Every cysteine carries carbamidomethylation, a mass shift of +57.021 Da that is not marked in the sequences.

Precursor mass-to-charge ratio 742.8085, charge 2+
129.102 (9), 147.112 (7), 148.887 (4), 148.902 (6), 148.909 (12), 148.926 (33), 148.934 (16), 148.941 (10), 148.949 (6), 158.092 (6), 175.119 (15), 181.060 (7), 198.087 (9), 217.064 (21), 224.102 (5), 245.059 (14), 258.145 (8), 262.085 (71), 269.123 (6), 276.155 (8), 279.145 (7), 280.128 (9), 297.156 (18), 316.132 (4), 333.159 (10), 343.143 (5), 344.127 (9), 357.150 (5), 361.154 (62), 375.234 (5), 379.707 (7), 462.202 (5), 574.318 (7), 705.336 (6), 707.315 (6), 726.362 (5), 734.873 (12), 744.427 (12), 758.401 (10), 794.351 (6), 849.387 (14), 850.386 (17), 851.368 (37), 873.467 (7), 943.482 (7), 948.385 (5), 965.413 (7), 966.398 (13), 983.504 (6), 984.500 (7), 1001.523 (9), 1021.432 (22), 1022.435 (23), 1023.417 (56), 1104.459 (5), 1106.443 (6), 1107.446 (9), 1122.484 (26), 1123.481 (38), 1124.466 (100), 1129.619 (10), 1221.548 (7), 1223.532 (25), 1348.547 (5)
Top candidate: M[+15.9949]NVTGDGSGCN[+0.9840]TVR
Confidence: 95%
Lower-ranked matches: none
Mods: oxidation on M1 and deamidation on N11
Calculated mass: 1483.6031 Da
Matched intensity: 53%
Cleavages seen: 9 of 13
Neutral mass: 1483.602 Da
Residues the ladder does not order: M1-N2, G9-N11, T12-V13
Peak identities:
m/z 158.092: y(1)-NH3
m/z 175.119: y(1)
m/z 198.087: b(2)-CH4SO
m/z 245.059: b(2)-NH3
m/z 258.145: VTG internal
m/z 262.085: b(2)
m/z 297.156: b(3)-CH4SO
m/z 333.159: a(3)
m/z 343.143: b(3)-H2O
m/z 344.127: b(3)-NH3
m/z 361.154: b(3)
m/z 375.234: y(3)
m/z 462.202: b(4)
m/z 707.315: y(6)
m/z 794.351: y(7)
m/z 851.368: y(8)
m/z 948.385: y(9)-H2O
m/z 966.398: y(9)
m/z 1023.417: y(10)
m/z 1106.443: y(11)-H2O
m/z 1107.446: y(11)-NH3
m/z 1124.466: y(11)
m/z 1223.532: y(12)

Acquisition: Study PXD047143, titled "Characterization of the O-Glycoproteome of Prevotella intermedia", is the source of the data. The specimen is from Prevotella intermedia ATCC 25611 = DSM 20706. Experimental condition: strain: ATCC 25611. The protease here was trypsin. Mass spectrometer: Orbitrap Fusion Lumos.